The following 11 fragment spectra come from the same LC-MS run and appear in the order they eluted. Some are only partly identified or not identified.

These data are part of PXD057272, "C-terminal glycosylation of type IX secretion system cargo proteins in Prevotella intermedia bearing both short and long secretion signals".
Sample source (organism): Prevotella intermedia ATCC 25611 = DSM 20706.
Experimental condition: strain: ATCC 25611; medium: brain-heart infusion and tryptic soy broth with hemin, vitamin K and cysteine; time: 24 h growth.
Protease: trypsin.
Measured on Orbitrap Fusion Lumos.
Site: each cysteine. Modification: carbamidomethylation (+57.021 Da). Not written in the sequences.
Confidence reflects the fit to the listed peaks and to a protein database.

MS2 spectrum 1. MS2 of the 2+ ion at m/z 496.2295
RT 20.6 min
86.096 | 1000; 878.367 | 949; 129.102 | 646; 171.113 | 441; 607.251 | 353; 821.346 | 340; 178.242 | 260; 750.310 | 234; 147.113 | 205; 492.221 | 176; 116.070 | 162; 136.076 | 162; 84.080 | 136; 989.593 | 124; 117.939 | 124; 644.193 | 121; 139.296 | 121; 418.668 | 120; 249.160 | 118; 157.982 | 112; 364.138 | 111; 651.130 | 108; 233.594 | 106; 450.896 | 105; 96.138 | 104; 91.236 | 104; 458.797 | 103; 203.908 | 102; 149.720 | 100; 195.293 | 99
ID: LGAE(me)DCANK
Certainty: good, 90%
What each peak is: 84.080 = immonium K-NH3, 86.096 = immonium L/I, 129.102 = y1-H2O, 147.113 = y1, 171.113 = b2, 492.221 = y4, 607.251 = y5, 750.310 = y6, 821.346 = y7, 878.367 = y8

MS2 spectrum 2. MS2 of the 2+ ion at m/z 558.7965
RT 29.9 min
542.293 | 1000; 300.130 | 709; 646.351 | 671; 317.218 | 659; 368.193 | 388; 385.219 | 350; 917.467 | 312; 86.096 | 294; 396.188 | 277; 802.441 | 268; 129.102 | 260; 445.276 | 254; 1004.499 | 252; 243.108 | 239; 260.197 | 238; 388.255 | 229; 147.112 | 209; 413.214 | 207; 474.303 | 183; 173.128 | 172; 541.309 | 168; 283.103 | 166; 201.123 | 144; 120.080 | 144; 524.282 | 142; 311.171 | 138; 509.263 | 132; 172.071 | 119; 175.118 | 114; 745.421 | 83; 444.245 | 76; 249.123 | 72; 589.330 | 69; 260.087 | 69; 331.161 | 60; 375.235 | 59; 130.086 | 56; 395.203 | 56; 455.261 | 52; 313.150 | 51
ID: VSGKM(diox)FFLR
Certainty: speculative, 35%
Could also be: INHYNSQIK - speculative, 20%; something unlisted - tentative, 45%
More than one peptide fits the precursor and some of the fragments.
What each peak is (top candidate): 86.096 = immonium L/I, 120.080 = immonium F, 175.118 = y1, 509.263 = y8++

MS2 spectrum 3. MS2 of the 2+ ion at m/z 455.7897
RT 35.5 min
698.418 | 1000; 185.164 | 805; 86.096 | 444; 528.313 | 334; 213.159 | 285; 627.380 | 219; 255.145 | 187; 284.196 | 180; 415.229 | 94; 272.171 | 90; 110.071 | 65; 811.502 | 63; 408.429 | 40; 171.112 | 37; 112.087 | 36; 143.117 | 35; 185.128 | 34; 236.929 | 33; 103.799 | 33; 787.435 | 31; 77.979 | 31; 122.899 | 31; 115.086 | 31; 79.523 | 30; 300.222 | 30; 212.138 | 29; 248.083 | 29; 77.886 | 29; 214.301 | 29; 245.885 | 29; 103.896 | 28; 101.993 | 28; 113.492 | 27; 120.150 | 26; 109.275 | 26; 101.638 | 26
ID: VIAVLE(me)PR
Certainty: good, 90%
What each peak is: 86.096 = immonium L/I, 112.087 = immonium R-NH3, 143.117 = internal AV-CO, 171.112 = internal AV, 185.128 = internal IA, 185.164 = a2, 213.159 = b2, 255.145 = y2-NH3, 272.171 = y2, 284.196 = b3, 415.229 = y3, 528.313 = y4, 627.380 = y5, 698.418 = y6, 811.502 = y7

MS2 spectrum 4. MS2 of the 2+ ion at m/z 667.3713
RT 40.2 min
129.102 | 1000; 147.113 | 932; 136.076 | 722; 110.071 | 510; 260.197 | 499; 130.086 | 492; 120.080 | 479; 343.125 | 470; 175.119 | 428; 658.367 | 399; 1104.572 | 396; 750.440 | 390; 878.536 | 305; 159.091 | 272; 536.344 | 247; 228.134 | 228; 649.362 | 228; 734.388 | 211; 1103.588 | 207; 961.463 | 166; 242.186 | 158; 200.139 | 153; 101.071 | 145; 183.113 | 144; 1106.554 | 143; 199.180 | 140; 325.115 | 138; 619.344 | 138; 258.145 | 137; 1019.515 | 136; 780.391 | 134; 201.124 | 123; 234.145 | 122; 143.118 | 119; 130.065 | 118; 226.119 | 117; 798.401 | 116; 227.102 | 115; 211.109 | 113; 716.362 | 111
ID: (ac)-EGNLKVDYLLK
Certainty: good, 85%
Could also be: something unlisted - speculative, 15%
What each peak is: 129.102 = y1-H2O, 130.086 = y1-NH3, 136.076 = immonium Y, 147.113 = y1, 200.139 = internal NL-CO, 228.134 = internal NL, 242.186 = y2-H2O, 260.197 = y2, 325.115 = b3-H2O, 343.125 = b3, 536.344 = y4, 658.367 = parent-H2O++, 750.440 = y6, 780.391 = b7-H2O, 798.401 = b7, 878.536 = y7, 961.463 = b8

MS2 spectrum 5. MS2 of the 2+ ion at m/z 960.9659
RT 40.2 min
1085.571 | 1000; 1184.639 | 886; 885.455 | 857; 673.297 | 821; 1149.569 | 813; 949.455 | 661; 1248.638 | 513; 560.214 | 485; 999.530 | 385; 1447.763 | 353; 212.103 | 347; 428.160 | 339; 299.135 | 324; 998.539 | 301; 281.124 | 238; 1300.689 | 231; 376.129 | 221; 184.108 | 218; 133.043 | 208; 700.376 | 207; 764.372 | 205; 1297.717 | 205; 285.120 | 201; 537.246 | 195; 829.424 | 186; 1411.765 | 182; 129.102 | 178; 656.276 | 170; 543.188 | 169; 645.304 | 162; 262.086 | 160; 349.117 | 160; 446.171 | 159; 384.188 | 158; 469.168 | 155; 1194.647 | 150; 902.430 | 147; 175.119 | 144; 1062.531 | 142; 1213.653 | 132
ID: (ac)-NASMNIVSIGQGGLGM(ox)GTR
Certainty: speculative, 30%
Could also be: something unlisted - fair, 70%
What each peak is: 175.119 = y1, 262.086 = internal GM(ox)G, 428.160 = b4-H2O, 446.171 = b4, 537.246 = y5, 543.188 = b5-NH3, 560.214 = b5, 645.304 = a6, 656.276 = b6-NH3, 673.297 = b6, 700.376 = y8-CH4SO, 764.372 = y8, 885.455 = y10-CH4SO, 949.455 = y10, 998.539 = y11-CH4SO, 1062.531 = y11, 1085.571 = y12-CH4SO, 1149.569 = y12, 1184.639 = y13-CH4SO, 1248.638 = y13, 1297.717 = y14-CH4SO, 1411.765 = y15-CH4SO

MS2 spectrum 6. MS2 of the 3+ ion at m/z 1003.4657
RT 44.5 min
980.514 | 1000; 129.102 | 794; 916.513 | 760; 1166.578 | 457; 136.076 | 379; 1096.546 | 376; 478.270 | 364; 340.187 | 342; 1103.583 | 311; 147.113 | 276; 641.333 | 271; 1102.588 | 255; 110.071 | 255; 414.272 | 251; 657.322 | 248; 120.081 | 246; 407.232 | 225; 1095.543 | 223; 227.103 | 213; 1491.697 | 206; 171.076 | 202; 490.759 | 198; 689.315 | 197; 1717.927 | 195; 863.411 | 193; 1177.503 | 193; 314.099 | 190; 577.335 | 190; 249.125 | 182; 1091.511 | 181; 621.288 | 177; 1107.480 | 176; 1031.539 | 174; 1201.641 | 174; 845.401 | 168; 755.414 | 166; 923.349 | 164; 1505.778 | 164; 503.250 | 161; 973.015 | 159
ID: EFKTDEIDESMLGGTSVADPELYAM(ox)LK with an M+3 precursor
Certainty: good, 90%
What each peak is: 120.081 = immonium F, 129.102 = y1-H2O, 136.076 = immonium Y, 147.113 = y1, 227.103 = internal PE, 249.125 = a2, 340.187 = internal PEL, 407.232 = y3, 414.272 = y4-CH4SO, 478.270 = y4, 490.759 = y8++, 503.250 = internal PELY, 577.335 = y5-CH4SO, 621.288 = b5, 641.333 = y5, 845.401 = b7-H2O, 863.411 = b7, 916.513 = y8-CH4SO, 980.514 = y8, 1031.539 = y9-CH4SO, 1095.543 = y9, 1096.546 = y9 13C, 1107.480 = b9, 1166.578 = y10, 1201.641 = y11-CH4SO

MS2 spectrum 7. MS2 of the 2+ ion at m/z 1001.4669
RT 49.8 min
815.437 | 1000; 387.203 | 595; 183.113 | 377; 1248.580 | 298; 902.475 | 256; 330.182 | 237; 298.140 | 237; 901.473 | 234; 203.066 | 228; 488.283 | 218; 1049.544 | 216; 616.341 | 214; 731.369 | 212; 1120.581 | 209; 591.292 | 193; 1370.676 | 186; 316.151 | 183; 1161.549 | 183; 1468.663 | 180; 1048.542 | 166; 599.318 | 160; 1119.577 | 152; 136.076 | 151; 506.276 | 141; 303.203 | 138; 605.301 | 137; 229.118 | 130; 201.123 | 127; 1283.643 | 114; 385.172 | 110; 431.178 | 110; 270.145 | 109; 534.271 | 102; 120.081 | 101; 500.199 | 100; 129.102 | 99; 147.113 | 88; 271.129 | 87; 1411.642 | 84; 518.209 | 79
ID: (+26)-VGFGFGYSGSSDPLGNASTR
Certainty: tentative, 40%
Could also be: something unlisted - tentative, 60%
What each peak is: 120.081 = immonium F, 136.076 = immonium Y, 183.113 = b2, 203.066 = internal SD, 330.182 = b3, 387.203 = b4, 506.276 = a5, 534.271 = b5, 591.292 = b6, 605.301 = y6, 815.437 = y8, 1161.549 = y12, 1248.580 = y13, 1411.642 = y14, 1468.663 = y15

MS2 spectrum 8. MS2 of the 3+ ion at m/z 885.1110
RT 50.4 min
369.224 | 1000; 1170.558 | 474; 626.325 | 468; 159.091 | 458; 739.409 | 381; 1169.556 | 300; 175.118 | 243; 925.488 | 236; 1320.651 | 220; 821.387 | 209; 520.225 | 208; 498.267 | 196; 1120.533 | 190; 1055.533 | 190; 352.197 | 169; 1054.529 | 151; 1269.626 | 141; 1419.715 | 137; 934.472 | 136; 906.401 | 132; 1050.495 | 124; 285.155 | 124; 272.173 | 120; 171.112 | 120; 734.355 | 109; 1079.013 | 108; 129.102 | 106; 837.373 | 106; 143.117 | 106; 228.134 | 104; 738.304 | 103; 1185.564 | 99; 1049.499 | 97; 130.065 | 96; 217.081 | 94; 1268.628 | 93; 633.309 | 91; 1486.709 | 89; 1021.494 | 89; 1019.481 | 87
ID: not identified

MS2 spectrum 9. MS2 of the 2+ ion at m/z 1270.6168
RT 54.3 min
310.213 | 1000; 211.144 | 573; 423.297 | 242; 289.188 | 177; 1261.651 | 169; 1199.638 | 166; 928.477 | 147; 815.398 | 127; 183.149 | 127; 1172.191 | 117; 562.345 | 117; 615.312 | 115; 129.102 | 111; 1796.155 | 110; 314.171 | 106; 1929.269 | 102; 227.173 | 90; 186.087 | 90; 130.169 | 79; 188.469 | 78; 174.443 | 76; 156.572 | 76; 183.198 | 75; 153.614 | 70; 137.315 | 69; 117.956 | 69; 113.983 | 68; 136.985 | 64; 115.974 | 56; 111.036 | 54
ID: (+26)-ALVIVGGDDSNTNACVLAEYYAAK
Certainty: tentative, 40%
Could also be: something unlisted - tentative, 60%
What each peak is: 129.102 = y1-H2O, 183.149 = a2, 186.087 = internal NA, 211.144 = b2, 289.188 = y3, 310.213 = b3, 314.171 = internal LAE, 423.297 = b4, 615.312 = y5, 815.398 = y7, 928.477 = y8

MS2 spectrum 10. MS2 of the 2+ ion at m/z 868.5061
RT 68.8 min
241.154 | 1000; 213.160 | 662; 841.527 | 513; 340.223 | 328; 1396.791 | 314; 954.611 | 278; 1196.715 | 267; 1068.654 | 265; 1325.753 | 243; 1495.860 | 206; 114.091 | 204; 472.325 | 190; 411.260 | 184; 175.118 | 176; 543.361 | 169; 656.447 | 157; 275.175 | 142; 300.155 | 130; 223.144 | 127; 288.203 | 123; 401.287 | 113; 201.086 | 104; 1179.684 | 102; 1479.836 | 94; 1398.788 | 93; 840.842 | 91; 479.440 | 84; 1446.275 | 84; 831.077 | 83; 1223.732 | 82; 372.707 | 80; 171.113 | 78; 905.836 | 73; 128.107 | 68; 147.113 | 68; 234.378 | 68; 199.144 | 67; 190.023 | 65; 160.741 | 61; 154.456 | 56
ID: (ac)-VVVAEQNLGQLAALLR
Certainty: fair, 80%
Could also be: something unlisted - speculative, 20%
What each peak is: 114.091 = a1, 171.113 = internal VA, 175.118 = y1, 199.144 = internal VV, 201.086 = internal AE, 213.160 = a2, 223.144 = b2-H2O, 241.154 = b2, 288.203 = y2, 300.155 = internal VAE, 340.223 = b3, 401.287 = y3, 411.260 = b4, 472.325 = y4, 543.361 = y5, 656.447 = y6, 841.527 = y8, 954.611 = y9, 1068.654 = y10, 1179.684 = y11-NH3, 1196.715 = y11, 1325.753 = y12, 1396.791 = y13, 1495.860 = y14

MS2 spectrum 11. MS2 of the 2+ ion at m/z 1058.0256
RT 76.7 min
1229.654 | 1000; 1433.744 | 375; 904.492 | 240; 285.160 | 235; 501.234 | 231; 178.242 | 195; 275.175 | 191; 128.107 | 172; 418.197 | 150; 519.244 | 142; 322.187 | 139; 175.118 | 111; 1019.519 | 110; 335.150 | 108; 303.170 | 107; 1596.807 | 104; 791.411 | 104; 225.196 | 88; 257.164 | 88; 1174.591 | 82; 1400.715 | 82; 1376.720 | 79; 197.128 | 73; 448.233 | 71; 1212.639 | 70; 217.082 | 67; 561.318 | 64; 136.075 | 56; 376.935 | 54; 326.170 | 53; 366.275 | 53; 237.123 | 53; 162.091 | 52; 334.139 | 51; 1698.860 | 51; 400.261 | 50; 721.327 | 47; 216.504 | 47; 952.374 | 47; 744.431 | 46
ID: (ac)-LFDTYGFPLDLTELICR
Certainty: good, 85%
Could also be: something unlisted - speculative, 15%
What each peak is: 128.107 = a1, 136.075 = immonium Y, 175.118 = y1, 217.082 = internal DT, 275.175 = a2, 285.160 = b2-H2O, 303.170 = b2, 326.170 = internal PLD, 335.150 = y2, 418.197 = b3, 448.233 = y3, 501.234 = b4-H2O, 519.244 = b4, 561.318 = y4, 791.411 = y6, 904.492 = y7, 1019.519 = y8, 1229.654 = y10, 1376.720 = y11, 1433.744 = y12, 1596.807 = y13